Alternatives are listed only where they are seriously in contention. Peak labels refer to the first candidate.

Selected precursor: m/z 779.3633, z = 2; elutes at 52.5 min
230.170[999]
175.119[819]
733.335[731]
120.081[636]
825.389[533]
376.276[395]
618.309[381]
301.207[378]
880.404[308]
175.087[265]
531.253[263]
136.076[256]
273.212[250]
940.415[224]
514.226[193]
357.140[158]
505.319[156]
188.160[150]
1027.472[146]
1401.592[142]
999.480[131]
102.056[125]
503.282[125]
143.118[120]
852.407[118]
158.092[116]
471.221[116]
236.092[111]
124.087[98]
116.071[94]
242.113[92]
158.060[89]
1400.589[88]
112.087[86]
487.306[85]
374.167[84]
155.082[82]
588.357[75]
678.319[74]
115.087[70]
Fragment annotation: 175.119 y1 +R, 531.253 y5, 678.319 y6 +F, 825.389 y7 +F, 940.415 y8 +D, 301.207 b1 +[TMT6plex]-A, 503.282 b2 +W[Oxidation], 618.309 b3 +D, 733.335 b4 +D, 880.404 b5 +F, 1027.472 b6 +F, 158.092 y1-NH3, 514.226 y5-NH3, 273.212 a1, 852.407 a5, 999.480 a6, 155.082 int(PG), 242.113 int(PGS), 357.140 int(PGSD), 112.087 imm. R-NH3, 120.081 imm. F, 230.170 tag ion
First choice: [TMT6plex]-AW[Oxidation]DDFFPGSDR (confidence 0.90)
Chemical formula: C68[13C]4H97N16[15N]O22
Calculated monoisotopic mass: 1556.7099 Da
Precursor mass error: +1.4 ppm
Matched intensity: 73%
Bonds covered: 7 of 10
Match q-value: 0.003
Species: Mus musculus

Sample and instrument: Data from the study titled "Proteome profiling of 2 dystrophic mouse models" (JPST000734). The sample was prepared from Mus musculus. The sample: strain: C57BL/6 background; material: tibialis anterior muscle; health: mixed: healthy and Duchenne muscular dystrophy models; multiplexed genotypes: wild type, mdx, mdx52 (3 mice each); fraction: IEF fraction 09. Digestion was done with trypsin. The instrument in this experiment was Q Exactive; ions were fragmented by HCD.